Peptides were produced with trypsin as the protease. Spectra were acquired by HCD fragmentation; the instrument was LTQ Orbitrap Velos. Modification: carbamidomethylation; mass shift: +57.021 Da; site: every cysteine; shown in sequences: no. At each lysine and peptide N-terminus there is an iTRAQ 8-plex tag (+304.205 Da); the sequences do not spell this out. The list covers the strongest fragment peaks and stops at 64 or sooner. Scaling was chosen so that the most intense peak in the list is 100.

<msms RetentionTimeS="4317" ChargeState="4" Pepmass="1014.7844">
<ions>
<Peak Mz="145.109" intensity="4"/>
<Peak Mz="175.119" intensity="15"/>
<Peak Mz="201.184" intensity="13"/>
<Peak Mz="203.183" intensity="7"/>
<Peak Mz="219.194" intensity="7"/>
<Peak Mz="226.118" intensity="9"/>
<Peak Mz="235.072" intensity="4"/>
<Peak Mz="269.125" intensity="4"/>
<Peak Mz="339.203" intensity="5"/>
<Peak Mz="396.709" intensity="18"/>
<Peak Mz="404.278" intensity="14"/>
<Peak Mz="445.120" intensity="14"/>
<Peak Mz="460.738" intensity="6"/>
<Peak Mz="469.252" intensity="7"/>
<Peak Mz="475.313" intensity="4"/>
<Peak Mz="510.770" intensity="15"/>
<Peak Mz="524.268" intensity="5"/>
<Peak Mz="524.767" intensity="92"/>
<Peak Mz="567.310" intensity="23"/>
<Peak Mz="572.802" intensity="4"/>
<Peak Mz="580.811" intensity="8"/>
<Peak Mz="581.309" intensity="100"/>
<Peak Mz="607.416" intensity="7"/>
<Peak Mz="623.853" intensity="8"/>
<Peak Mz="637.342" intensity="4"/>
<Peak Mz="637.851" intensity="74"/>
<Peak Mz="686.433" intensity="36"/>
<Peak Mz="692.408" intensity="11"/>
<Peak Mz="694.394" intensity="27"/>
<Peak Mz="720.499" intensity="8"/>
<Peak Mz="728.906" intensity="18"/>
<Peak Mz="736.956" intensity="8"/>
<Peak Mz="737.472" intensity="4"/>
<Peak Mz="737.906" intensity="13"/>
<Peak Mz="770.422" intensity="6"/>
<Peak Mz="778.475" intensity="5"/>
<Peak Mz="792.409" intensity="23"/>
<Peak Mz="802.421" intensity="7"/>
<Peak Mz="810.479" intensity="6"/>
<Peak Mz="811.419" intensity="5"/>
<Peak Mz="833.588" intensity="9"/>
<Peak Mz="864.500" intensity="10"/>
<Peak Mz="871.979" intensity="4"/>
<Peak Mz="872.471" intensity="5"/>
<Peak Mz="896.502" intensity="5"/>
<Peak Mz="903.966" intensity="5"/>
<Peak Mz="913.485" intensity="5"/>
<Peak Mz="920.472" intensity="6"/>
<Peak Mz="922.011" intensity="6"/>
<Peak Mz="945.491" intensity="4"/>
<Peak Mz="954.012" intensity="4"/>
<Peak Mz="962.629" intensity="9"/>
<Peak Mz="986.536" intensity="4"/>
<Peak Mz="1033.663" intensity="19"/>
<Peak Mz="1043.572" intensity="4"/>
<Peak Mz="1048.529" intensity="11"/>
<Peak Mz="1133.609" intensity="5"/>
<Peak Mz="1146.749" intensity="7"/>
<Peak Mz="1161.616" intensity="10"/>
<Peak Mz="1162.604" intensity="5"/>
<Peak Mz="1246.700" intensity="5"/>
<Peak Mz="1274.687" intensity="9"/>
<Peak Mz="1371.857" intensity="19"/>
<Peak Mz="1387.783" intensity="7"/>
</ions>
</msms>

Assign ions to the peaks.
175.119: y(1), 226.118: internal PQ, 235.072: internal SM[+15.9949], 339.203: internal PQL, 396.709: b(4)^2, 460.738: b(5)^2, 524.767: b(6)^2, 572.802: b(7)-NH3^2, 581.309: b(7)^2, 607.416: y(2), 637.851: b(8)^2, 686.433: y(9)^2, 694.394: b(9)^2, 720.499: y(3), 728.906: b(10)-H2O^2, 736.956: y(10)^2, 737.906: b(10)^2, 778.475: y(11)-CH4SO^2, 792.409: b(4), 802.421: b(11)-H2O^2, 810.479: y(11)^2, 811.419: b(11)^2, 833.588: y(4), 864.500: y(13)-CH4SO^2, 896.502: y(13)^2, 903.966: b(13)^2, 920.472: b(5), 922.011: y(14)-CH4SO^2, 945.491: b(14)-H2O^2, 954.012: y(14)^2, 962.629: y(5), 1033.663: y(6), 1048.529: b(6), 1133.609: a(7), 1146.749: y(7), 1161.616: b(7), 1162.604: b(7)+i, 1246.700: a(8), 1274.687: b(8), 1371.857: y(9), 1387.783: b(9)

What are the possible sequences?
SREDQQLLLSM[+15.9949]ANTLEDGDM[+15.9949]TPQLAEIIKR
Chance of being right: 0.99

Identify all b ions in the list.
b4, b5, b6, b7, b8, b9, b10, b11 and b13.

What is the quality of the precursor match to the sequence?
That is an error of -1.1 ppm, since the calculated m/z is 1014.7855.

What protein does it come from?
Guanine nucleotide-binding protein G(t) subunit alpha-3 (Gnat3, P29348, Rattus norvegicus), residues 100 to 129.